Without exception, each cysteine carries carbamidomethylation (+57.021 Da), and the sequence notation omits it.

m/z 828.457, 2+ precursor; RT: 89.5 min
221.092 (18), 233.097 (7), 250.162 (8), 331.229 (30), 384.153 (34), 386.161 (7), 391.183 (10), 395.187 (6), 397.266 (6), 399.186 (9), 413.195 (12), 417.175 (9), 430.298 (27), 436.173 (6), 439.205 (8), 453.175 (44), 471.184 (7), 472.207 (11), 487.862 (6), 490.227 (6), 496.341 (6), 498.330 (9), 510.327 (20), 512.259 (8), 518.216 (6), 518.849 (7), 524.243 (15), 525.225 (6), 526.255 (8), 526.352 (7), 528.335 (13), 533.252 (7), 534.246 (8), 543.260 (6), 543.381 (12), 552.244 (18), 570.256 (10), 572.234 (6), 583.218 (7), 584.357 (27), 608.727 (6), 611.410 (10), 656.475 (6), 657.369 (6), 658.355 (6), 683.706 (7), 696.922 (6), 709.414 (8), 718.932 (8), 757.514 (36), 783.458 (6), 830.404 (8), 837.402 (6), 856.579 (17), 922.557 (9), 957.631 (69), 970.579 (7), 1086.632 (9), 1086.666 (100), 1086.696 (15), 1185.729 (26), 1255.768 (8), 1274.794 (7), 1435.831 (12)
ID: GYYSVETVTLLVALK
ID confidence: 99%
Matched intensity: 58%
Bond coverage: 11 of 14
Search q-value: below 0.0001
Annotation: 1086.67 [y10]; 957.63 [y9]; 453.18 [b4-H2O]; 757.51 [y7]; 384.15 [b3]; 331.23 [y3]; 584.36 [y11-H2O²⁺]; 430.30 [y4]; 1185.73 [y11]; 221.09 [b2]; 552.24 [b5-H2O]; 856.58 [y8]; 1435.83 [y13]; 543.38 [y5]; 570.26 [b5]; 709.41 [y13-H2O²⁺]; 471.18 [b4]; 526.35 [y5-NH3]; 656.48 [y6]

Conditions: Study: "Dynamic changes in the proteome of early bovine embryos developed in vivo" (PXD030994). Origin (species): Bos taurus. The sample: strain: Holstein (donor dams); material: pooled embryos; setting: developed in vivo; time: blastocyst. The peptides come from proteins digested with trypsin. Spectra from timsTOF Pro.